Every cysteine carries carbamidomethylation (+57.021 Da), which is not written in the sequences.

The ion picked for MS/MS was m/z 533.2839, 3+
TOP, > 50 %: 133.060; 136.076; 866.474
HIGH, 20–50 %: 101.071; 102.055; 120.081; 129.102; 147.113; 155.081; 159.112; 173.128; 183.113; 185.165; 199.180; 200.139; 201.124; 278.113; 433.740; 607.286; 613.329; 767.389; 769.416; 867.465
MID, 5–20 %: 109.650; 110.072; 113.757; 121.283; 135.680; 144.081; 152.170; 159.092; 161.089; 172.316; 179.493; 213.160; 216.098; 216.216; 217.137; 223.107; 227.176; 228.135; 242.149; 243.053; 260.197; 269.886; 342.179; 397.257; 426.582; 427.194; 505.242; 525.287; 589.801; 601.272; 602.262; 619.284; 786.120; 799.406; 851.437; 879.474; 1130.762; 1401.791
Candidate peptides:
  QVNYNLPGVSEHLK - 99%
Monoisotopic mass: 1596.8260 Da
Precursor error: +2.4 ppm
Bonds covered: 10 of 13
Organism: Mycobacterium tuberculosis
Order taken from the database: Q1-V2, G8-V9, S10-E11
Labelled peaks: 147.113 is y1, 260.197 is y2, 397.257 is y3, 613.329 is y5, 769.416 is y7, 866.474 is y8, 433.740 is y8(2+), 228.135 is b2, 342.179 is b3, 505.242 is b4, 619.284 is b5, 129.102 is y1-18, 601.272 is b5-18, 602.262 is b5-17, 101.071 is a1, 200.139 is a2, 607.286 is int PGVSEH, 102.055 is immonium E, 110.072 is immonium H, 136.076 is immonium Y

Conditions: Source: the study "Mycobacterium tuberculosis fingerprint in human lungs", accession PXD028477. The study's record names Homo sapiens and Mycobacterium tuberculosis H37Rv. enzyme=trypsin. Which instrument? Q Exactive HF-X.